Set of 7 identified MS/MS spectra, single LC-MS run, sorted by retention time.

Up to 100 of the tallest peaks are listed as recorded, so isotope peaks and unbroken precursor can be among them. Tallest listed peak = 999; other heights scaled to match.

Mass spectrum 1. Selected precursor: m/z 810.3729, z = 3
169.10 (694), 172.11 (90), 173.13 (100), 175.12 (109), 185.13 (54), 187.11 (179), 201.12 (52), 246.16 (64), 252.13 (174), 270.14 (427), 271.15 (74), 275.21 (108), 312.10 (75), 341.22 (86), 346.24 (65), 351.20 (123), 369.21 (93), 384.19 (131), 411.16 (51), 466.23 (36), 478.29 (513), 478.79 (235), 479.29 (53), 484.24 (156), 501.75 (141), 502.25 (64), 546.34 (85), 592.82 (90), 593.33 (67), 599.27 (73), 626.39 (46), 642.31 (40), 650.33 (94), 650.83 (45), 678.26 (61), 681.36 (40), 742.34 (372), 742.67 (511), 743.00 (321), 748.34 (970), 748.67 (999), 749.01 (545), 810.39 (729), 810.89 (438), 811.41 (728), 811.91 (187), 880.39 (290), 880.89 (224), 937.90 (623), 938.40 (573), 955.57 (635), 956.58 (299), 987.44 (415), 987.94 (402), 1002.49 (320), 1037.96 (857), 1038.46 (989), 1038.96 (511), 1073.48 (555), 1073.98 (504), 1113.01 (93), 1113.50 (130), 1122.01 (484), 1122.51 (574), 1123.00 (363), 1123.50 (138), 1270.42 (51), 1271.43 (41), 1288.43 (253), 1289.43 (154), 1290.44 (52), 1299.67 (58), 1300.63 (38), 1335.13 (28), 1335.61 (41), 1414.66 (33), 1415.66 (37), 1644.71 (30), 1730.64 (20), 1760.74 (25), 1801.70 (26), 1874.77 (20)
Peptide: SVPATVDDDDDDNDPENRIAKK (0.99)
Calculated mass: 2428.0990 Da; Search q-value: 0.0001; Source protein: Transcriptional regulator ATRX (Atrx, Q61687); Protein's organism: Mus musculus; Residues the ladder does not order: S1-V2, N13-D14, P15-I19
Ions assigned:
169.10,b2-H2O
173.13,internal-TV-CO
185.13,internal-IA
187.11,b2
201.12,internal-TV
252.13,internal-PAT-H2O
270.14,internal-PAT
271.15,internal-PAT+i
275.21,y2
346.24,y3
369.21,internal-VPAT
478.29,y8^2
478.79,y8^2+i
479.29,y8^2+2i
484.24,internal-PATVD
592.82,y10^2
593.33,y10^2+i
599.27,internal-PATVDD
650.33,y11^2
650.83,y11^2+i
748.34,y20^3
748.67,y20^3+i
749.01,y20^3+2i
880.39,y15^2
880.89,y15^2+i
937.90,y16^2
938.40,y16^2+i
955.57,y8
956.58,y8+i
987.44,y17^2
987.94,y17^2+i
1037.96,y18^2
1038.46,y18^2+i
1038.96,y18^2+2i
1073.48,y19^2
1073.98,y19^2+i
1113.50,y20-NH3^2
1122.01,y20^2
1122.51,y20^2+i
1123.00,y20^2+2i
1123.50,y20^2+3i
1299.67,y11

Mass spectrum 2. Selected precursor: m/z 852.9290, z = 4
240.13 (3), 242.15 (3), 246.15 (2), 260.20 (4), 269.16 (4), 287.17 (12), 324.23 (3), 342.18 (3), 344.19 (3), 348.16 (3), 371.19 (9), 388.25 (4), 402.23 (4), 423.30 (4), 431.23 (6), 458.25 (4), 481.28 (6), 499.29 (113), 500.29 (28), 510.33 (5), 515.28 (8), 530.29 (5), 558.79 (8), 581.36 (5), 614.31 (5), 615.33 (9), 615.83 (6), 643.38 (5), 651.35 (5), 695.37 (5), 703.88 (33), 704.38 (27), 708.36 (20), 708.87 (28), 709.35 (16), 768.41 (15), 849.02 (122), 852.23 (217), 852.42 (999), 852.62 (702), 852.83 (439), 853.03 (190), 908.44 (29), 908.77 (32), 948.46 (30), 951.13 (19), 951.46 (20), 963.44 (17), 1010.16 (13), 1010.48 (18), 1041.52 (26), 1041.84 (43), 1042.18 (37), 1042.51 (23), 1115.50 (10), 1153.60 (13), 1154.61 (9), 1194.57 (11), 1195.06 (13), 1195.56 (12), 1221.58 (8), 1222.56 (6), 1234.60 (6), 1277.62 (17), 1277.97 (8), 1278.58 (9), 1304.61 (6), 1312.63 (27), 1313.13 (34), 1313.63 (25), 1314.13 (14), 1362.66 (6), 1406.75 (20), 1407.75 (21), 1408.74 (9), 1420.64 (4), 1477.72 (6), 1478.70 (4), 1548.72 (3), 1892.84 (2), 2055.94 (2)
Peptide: TGKPMINLYTDKDTGKPKGEATVSFDDPPSAK (0.90)
Calculated mass: 3407.6919 Da; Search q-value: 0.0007; Source protein: TAF15 RNA polymerase II, TATA box binding protein (TBP)-associated factor (Taf15, Q8BQ46); Protein's organism: Mus musculus; Residues the ladder does not order: T1-K3, P4-L8, Y9-D11, K12-D13, T14-K18, G19-V23, S24-D26, P29-K32
Ions assigned:
269.16,b3-H2O
287.17,b3
342.18,internal-PMI
402.23,y4
481.28,y5-H2O
499.29,y5
500.29,y5+i
614.31,y6
963.44,y9
1041.52,y29^3
1234.60,b11
1277.62,y24^2
1420.64,y14
1477.72,b13

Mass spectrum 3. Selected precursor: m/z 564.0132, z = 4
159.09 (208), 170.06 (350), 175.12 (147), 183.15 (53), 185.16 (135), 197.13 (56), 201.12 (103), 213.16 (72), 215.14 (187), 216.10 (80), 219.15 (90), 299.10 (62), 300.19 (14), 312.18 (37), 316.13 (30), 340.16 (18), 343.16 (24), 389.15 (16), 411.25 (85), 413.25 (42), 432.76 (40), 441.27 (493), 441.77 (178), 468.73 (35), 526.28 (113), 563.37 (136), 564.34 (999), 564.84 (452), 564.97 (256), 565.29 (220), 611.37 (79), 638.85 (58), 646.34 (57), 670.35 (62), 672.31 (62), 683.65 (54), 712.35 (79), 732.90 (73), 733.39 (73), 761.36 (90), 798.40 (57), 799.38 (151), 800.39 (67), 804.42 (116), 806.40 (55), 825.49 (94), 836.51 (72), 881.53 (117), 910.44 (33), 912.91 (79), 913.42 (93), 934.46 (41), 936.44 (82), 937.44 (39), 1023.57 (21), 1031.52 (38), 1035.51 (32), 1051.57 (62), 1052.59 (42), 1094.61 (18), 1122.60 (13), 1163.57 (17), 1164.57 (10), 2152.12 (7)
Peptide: WELDDSSEKQVHSWDVHR (0.99)
Calculated mass: 2252.0247 Da; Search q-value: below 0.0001; Source protein: Nuclear pore complex protein Nup133 (Nup133, Q8R0G9); Protein's organism: Mus musculus; Residues the ladder does not order: W1-E2, D4-E8, W14-D15
Ions assigned:
159.09,immonium W
175.12,y1
312.18,y2
316.13,b2
411.25,y3
468.73,y7^2
646.34,y10^2
712.35,y5
799.38,y6
800.39,y6+i
912.91,y15^2
913.42,y15^2+i
936.44,y7
937.44,y7+i
1035.51,y8
1163.57,y9
1164.57,y9+i

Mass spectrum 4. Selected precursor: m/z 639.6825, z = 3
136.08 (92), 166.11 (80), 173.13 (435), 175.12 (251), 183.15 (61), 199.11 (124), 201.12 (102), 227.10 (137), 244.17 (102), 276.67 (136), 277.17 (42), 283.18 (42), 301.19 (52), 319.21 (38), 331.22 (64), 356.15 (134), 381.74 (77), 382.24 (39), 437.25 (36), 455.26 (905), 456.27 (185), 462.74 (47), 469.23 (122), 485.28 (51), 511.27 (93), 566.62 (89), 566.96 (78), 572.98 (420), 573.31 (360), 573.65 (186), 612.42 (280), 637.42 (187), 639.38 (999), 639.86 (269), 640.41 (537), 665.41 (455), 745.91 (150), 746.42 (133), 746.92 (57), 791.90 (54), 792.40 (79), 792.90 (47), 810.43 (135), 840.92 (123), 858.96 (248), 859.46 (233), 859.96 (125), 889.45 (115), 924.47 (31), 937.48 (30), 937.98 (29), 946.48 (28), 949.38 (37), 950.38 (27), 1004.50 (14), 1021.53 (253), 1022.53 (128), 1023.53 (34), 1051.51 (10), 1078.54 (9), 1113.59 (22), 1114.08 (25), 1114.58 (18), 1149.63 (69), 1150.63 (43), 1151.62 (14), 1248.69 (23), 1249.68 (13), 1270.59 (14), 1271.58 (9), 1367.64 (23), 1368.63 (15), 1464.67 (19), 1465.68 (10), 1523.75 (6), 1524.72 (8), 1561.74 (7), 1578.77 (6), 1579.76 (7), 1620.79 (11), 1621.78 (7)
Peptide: TVPEELVKPEELSKYR (0.99)
Calculated mass: 1916.0255 Da; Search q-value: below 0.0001; Source protein: Pre-mRNA-processing factor 19 (Prpf19, Q99KP6); Protein's organism: Mus musculus; Residues the ladder does not order: T1-V2, E5-L6, E10-Y15
Ions assigned:
136.08,immonium Y
173.13,a2
175.12,y1
201.12,b2
356.15,internal-PEE
462.74,y7^2
469.23,internal-PEEL
511.27,y8^2
572.98,y14^3
573.31,y14^3+i
573.65,y14^3+2i
745.91,y12^2
746.42,y12^2+i
746.92,y12^2+2i
810.43,y13^2
858.96,y14^2
859.46,y14^2+i
859.96,y14^2+2i
924.47,y7
1004.50,y8-NH3
1021.53,y8
1022.53,y8+i
1023.53,y8+2i
1149.63,y9
1150.63,y9+i
1248.69,y10

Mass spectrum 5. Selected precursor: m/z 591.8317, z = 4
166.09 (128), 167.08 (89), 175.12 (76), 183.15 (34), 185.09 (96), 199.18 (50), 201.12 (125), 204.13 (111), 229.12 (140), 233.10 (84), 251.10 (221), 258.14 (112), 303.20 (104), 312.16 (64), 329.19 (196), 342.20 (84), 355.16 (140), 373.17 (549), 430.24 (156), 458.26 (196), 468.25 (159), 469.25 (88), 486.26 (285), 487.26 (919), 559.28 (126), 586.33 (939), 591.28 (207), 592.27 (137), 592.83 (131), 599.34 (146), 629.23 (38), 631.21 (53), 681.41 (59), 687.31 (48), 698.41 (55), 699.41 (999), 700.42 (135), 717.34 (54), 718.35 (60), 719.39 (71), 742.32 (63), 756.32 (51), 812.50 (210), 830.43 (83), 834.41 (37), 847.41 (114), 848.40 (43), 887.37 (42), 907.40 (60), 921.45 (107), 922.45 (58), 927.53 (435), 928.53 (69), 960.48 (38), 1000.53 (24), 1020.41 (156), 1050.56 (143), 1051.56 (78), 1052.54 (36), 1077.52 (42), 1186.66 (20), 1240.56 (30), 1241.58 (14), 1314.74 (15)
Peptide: RASGQAFELILKPPSPISEAPR (0.90)
Calculated mass: 2363.2961 Da; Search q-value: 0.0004; Source protein: Stathmin-2 (Stmn2, P55821); Protein's organism: Mus musculus; Residues the ladder does not order: R1-F7, P13-I17, S18-P21
Ions assigned:
175.12,y1
468.25,y9-H2O^2
559.28,y5
718.35,b7
847.41,b8
848.40,b8+i
960.48,b9
1050.56,y10
1051.56,y10+i
1186.66,b11
1314.74,b12

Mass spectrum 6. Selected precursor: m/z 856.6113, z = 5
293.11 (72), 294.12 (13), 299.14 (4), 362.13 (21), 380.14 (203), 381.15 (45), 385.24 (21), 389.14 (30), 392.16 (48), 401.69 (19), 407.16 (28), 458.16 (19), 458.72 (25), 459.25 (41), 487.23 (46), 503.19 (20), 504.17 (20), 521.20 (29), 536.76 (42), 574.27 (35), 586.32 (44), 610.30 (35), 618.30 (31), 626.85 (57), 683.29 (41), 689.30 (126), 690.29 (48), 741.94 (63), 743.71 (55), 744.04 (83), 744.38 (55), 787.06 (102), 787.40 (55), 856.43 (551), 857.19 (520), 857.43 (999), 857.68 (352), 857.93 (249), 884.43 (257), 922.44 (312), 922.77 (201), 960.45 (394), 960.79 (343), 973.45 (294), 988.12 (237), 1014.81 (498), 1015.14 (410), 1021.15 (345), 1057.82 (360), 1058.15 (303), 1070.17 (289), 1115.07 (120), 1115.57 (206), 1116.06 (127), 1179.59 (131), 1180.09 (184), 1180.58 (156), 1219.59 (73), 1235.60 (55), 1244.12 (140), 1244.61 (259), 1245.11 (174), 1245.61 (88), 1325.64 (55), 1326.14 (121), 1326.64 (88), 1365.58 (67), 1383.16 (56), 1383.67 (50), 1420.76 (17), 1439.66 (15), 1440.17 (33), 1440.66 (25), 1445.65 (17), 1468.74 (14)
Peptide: RFQGEYGSDPEERPPNLKRPEDYEAVFVGNIDDHFR (0.90)
Calculated mass: 4278.0155 Da; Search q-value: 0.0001; Source protein: U3 small nucleolar RNA-associated protein 25 homolog (Utp25, Q8BTT6); Protein's organism: Mus musculus; Residues the ladder does not order: R1-E5, Y6-V26, H34-R36
Ions assigned:
401.69,y6^2
458.72,y7^2
459.25,y3
487.23,y8^2
536.76,y9^2
574.27,y4
610.30,y10^2
618.30,b5
689.30,y5
973.45,y8
1219.59,y10

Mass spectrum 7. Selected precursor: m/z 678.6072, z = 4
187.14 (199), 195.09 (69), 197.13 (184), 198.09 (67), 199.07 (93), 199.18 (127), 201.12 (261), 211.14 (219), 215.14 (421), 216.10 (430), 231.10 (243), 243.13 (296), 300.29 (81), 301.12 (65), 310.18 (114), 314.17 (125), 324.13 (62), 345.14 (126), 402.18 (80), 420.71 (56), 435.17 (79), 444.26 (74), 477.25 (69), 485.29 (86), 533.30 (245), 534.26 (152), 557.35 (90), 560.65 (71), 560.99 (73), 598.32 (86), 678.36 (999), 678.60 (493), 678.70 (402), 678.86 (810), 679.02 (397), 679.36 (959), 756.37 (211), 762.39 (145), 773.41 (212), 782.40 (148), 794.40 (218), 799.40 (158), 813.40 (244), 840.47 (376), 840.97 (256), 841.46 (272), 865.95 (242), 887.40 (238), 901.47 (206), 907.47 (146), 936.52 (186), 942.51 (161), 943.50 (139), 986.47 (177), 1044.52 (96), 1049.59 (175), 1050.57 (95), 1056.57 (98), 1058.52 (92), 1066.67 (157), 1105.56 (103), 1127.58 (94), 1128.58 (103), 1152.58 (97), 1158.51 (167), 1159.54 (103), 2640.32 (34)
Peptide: SQEIDGQALLLLKEEHLMSAMNIK (0.90)
Calculated mass: 2710.4034 Da; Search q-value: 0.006; Source protein: Polyhomeotic-like protein 1 (Phc1, Q64028); Protein's organism: Mus musculus; Residues the ladder does not order: S1-Q2, D5-E15, M18-K24
Ions assigned:
198.09,b2-H2O
199.07,b2-NH3
216.10,b2
345.14,b3
678.60,precursor^4
678.86,precursor^4+i
794.40,y7
907.47,y8
1044.52,y9
1127.58,y20^2

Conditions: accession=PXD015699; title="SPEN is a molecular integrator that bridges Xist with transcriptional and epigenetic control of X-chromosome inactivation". Species of origin: Mus musculus. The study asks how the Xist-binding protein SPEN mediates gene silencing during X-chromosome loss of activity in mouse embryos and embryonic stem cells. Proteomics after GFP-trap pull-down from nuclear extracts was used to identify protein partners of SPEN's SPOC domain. Recorded for this sample: material: nuclear extract; extract: GFP-trap immunoprecipitate. The peptides come from proteins digested with trypsin. Measured on Q Exactive HF-X (HCD).